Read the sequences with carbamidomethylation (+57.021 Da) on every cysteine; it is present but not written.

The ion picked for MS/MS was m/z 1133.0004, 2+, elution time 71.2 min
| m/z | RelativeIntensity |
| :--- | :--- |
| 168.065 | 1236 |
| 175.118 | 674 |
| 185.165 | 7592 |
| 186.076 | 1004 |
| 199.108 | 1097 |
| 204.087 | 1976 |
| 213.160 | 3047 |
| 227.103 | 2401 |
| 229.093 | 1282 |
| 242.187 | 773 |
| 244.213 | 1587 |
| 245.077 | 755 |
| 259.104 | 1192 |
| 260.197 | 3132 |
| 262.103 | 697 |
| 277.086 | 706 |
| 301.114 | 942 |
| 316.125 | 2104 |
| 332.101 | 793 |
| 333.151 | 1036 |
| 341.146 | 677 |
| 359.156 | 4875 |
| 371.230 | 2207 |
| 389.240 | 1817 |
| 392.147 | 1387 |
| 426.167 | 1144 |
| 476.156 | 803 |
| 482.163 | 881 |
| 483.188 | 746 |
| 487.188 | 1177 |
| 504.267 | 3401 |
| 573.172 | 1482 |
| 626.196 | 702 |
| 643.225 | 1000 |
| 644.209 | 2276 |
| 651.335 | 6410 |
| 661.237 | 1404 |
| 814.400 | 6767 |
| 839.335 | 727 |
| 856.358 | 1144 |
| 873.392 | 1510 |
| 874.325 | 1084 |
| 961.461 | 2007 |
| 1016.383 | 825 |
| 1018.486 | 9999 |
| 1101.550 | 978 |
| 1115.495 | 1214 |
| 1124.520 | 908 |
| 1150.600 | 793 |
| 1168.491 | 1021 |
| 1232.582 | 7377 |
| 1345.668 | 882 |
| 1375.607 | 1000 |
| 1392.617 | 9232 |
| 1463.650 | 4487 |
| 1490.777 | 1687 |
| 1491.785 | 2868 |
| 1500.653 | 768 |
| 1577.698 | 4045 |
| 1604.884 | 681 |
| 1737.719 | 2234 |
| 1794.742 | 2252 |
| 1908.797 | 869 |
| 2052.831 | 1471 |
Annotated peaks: 260.197 y2, 389.240 y3, 504.267 y4, 651.335 y5, 814.400 y6, 961.461 y7, 1018.486 y8, 1232.582 y10, 1392.617 y11, 1463.650 y12, 1577.698 y13, 1737.719 y14, 1794.742 y15, 1908.797 y16, 2052.831 y18, 213.160 b2, 873.392 b9, 242.187 y2-H2O, 371.230 y3-H2O, 1115.495 y9-H2O, 856.358 b9-NH3, 1016.383 b10-NH3, 185.165 a2, 229.093 internal-GNG, 245.077 internal-DE, 259.104 internal-SGN, 316.125 internal-SGNG, 332.101 internal-NGC, 392.147 internal-FDE, 426.167 internal-YFD, 483.188 internal-DGFY
Possible identities:
1) VISGNGCNACVDGFYFDEIK | confident
Mods: only the fixed ones
Elemental formula: C98H145N25O33S2
Precursor mass error: -0.7 ppm
Bond coverage: 15 of 19
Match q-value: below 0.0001
From protein: Gal/GalNAc lectin subunit Igl2 (EHI_065330, C4M6L0)
Location: 911-930
Species: Entamoeba histolytica
Precursor neutral mass: 2263.986 Da

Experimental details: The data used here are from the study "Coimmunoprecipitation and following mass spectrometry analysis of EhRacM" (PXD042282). Taxonomy: Entamoeba histolytica HM-1:IMSS. The sample: strain: HM-1:IMSS; material: trophozoites; genotype: HA-EhRacM overexpression; treatment: DSP crosslinking; medium: BIS medium; extract: anti-HA co-immunoprecipitation eluate. Proteolysis was carried out with trypsin. Measurements were performed with Orbitrap Fusion Lumos as the instrument.